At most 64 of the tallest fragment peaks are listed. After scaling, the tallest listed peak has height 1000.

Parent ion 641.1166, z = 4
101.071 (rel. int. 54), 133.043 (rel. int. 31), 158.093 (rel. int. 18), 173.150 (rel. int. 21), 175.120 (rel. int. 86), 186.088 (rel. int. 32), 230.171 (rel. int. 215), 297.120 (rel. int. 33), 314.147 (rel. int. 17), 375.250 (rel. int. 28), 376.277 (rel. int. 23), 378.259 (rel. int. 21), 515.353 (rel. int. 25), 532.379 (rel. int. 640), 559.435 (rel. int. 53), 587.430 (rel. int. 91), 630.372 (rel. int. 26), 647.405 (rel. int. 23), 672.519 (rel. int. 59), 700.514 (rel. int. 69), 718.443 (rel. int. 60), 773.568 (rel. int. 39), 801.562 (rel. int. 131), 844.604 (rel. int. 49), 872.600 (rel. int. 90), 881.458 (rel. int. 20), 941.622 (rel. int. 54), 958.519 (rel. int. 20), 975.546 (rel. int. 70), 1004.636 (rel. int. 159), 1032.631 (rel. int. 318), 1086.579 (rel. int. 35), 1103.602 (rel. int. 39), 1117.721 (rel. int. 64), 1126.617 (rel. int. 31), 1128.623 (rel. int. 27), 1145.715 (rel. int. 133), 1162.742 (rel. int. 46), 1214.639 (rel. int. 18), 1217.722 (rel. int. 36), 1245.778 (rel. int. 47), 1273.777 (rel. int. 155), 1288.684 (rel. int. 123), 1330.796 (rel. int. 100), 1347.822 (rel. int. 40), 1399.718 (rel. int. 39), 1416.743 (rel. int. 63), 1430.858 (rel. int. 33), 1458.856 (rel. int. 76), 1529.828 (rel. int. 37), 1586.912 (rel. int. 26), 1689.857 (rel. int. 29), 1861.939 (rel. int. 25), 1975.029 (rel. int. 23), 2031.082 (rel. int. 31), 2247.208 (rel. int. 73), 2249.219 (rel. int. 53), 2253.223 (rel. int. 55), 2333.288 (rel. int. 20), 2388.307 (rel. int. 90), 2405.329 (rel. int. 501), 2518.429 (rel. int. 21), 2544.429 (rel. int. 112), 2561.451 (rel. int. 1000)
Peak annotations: imm(Q) = 101.07; imm(C(cam)) = 133.04; y1-NH3 = 158.09; y1 = 175.12; int. QG = 186.09; whole tag = 230.17; int. QGQ = 314.15; y2-NH3 = 515.35; y2 = 532.38; a1 = 559.44; b1 = 587.43; y3 = 647.41; a2 = 672.52; b2 = 700.51; y4 = 718.44; a3 = 773.57; b3 = 801.56; a4 = 844.60; b4 = 872.60; y7-NH3 = 958.52; y7 = 975.55; a5 = 1004.64; b5 = 1032.63; y8-NH3 = 1086.58; y8 = 1103.60; a6 = 1117.72; b6 = 1145.72; y9-NH3 = 1214.64; a7 = 1245.78; b7 = 1273.78; y10 = 1288.68; b8 = 1330.80; y11-NH3 = 1399.72; y11 = 1416.74; a9 = 1430.86; b9 = 1458.86; y12 = 1529.83; b10 = 1586.91; y13 = 1689.86; y15 = 1861.94; y16 = 1975.03; p = 2561.45
Leading candidate: (+229.16)-K(+229.16)LTAC(+57.02)LQGQQGAEADK(+229.16)R (confidence 99%)
Calculated monoisotopic mass: 2560.4364 Da
Precursor error: +0.4 ppm
Bond coverage: 14 of 16
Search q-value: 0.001
Protein: Rho GTPase-activating protein 44 (ARHGAP44, Q17R89)
Protein's organism: Homo sapiens
Neutral mass: 2560.437 Da
Residues the ladder does not order: G11-E13

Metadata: Sample species: Homo sapiens. Sample details: strain: iPSC line with NKX2-1 GFP and SFTPC tdTomato reporters; material: iPSC-derived alveolar epithelial type 2 cells; genotype: doxycycline-inducible KRAS G12D in AAVS1; extract: whole proteome; tmt mix: doxycycline vs vehicle. For digestion, trypsin was used. Instrument | Q Exactive HF-X. Multiply charged fragments may be listed at their singly charged m/z, since the data were charge-deconvoluted.